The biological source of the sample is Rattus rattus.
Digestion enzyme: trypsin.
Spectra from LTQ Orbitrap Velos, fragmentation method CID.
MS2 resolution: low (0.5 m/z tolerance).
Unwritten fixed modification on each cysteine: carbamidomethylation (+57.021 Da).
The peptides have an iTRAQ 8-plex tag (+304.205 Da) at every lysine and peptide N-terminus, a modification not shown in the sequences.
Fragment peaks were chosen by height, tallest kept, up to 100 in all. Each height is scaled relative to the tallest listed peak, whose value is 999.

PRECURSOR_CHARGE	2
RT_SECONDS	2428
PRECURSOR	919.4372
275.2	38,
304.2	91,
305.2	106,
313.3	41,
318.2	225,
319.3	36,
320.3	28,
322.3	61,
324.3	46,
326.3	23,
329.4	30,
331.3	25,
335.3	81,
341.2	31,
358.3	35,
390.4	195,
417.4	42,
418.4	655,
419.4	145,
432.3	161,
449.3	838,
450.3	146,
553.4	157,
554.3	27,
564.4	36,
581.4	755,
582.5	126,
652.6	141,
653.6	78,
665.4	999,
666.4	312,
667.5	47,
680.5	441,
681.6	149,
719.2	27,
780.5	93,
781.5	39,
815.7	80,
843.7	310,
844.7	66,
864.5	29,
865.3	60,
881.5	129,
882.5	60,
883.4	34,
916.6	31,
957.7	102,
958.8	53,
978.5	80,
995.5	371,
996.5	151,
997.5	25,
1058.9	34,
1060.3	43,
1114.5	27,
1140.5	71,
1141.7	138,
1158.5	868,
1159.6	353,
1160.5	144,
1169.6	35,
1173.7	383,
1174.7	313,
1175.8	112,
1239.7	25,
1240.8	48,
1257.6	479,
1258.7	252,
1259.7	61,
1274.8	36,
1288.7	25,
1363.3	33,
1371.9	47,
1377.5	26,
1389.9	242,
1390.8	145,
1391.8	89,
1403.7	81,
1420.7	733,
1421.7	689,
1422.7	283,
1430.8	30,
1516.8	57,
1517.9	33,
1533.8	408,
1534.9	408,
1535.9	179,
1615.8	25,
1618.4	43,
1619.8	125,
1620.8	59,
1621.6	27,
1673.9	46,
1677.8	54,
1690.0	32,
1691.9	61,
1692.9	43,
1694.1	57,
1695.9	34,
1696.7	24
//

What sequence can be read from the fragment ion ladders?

The precursor appears at m/z 919.4372 with charge 2+; its neutral mass is 1836.860 Da.

With water plus a proton (19.018) as the starting point, the y ladder from the C-terminus reads:
y2 335.3: +316.3 = possibly C(+57.02) + R (order not shown)
y3 449.3: +114.0 = N
y4 564.4: +115.1 = D
y5 665.4: +101.0 = T
y6 780.5: +115.1 = D
y7 881.5: +101.0 = T
y8 995.5: +114.0 = N
y9 1158.5: +163.0 = Y
y10 1257.6: +99.1 = V
y11 1420.7: +163.1 = Y
Remainder from the last y ion to MH+: 417.2 = L/I with the terminal +304.21

b series, read from the N-terminus, starting from a proton (1.007):
b1 418.4: +417.4 = L/I with the terminal +304.21
b2 581.4: +163.0 = Y
b3 680.5: +99.1 = V
b4 843.7: +163.2 = Y
b5 957.7: +114.0 = N
b7 1173.7: +216.0 = possibly D + T, or E + S (order not shown)
b8 1274.8: +101.1 = T
b9 1389.9: +115.1 = D
Delta (MH+ - H2O - last b): 430.0 = a gap (residues unknown)

Sequence with mass gaps: LYVYNTDTDN<316.3>. L = Leu or Ile.

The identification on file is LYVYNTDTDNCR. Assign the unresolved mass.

- C[Carbamidomethyl]R: calculated 316.132, observed 316.3
Whole peptide: calculated 1836.862 Da, measured 1836.860.

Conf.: very high, 99%
Peaks accounted for:
mz,ion
665.4,y5
1158.5,y9
449.3,y3
581.4,b2
1420.7,y11
1421.7,y11 iso1
418.4,b1
1257.6,y10
680.5,b3
1173.7,b7
995.5,y8
1159.6,y9 iso1
1174.7,b7 iso1
666.4,y5 iso1
843.7,b4
1258.7,y10 iso1
1389.9,b9
318.2,y2-NH3
390.4,a1
432.3,y3-NH3 or y7-H2O^2
553.4,a2
996.5,y8 iso1
681.6,b3 iso1
450.3,y3 iso1
419.4,b1 iso1
1390.8,b9 iso1
652.6,a3
881.5,y7
582.5,b2 iso1
957.7,b5
780.5,y6
1403.7,y11-NH3
335.3,y2
815.7,a4
978.5,y8-NH3
1140.5,y9-H2O
844.7,b4 iso1
882.5,y7 iso1
958.8,b5 iso1
1371.9,b9-H2O
781.5,y6 iso1
1274.8,b8
564.4,y4
1239.7,y10-H2O